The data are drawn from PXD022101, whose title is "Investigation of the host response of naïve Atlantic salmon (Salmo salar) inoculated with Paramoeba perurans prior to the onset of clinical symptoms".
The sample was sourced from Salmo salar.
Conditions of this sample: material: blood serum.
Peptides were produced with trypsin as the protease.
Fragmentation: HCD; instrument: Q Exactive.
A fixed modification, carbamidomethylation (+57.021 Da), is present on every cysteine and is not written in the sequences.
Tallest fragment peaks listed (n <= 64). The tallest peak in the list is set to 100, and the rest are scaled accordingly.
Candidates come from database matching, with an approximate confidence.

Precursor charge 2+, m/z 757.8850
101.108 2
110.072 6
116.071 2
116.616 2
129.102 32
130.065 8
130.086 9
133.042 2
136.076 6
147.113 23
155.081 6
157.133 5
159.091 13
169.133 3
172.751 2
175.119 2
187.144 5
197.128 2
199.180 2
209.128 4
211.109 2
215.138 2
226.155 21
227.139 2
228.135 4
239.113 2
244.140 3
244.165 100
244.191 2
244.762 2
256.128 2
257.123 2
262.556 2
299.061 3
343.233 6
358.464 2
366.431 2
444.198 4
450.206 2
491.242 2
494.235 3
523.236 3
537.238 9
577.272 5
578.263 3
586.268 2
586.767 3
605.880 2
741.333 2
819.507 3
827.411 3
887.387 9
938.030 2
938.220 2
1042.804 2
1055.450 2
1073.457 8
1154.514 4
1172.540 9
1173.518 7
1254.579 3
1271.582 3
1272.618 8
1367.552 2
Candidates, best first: {"PGTTHTYEWVVPK": 0.99}
Modified residues: none; Formula: C71H103N17O20; Calculated mass: 1513.7565 Da; Precursor mass error: -0.7 ppm; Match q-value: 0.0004; Source protein: ferroxidase (cp, A0A1S3KL83); Position in protein: 566-578; Organism: Salmo salar; Precursor neutral mass: 1513.755 Da; Residues whose order the peaks leave open: P1-G2, T4-H5, T6-E8
Peak annotations: Imm-K (101.11), Imm-H (110.07), y1-H2O (129.10), y1-NH3 (130.09), Imm-Y (136.08), y1 (147.11), b2 (155.08), Imm-W (159.09), int VP-CO (169.13), int VP (197.13), y2-H2O (226.16), y2-NH3 (227.14), a3 (228.14), int TH (239.11), y2 (244.17), b3 (256.13), y3 (343.23), b8++ (444.20), b5 (494.24), b9++ (537.24), b6-H2O (577.27), int YEWV (578.26), b10++ (586.77), b8 (887.39), b9-H2O (1055.45), b9 (1073.46), b10-H2O (1154.51), b10 (1172.54)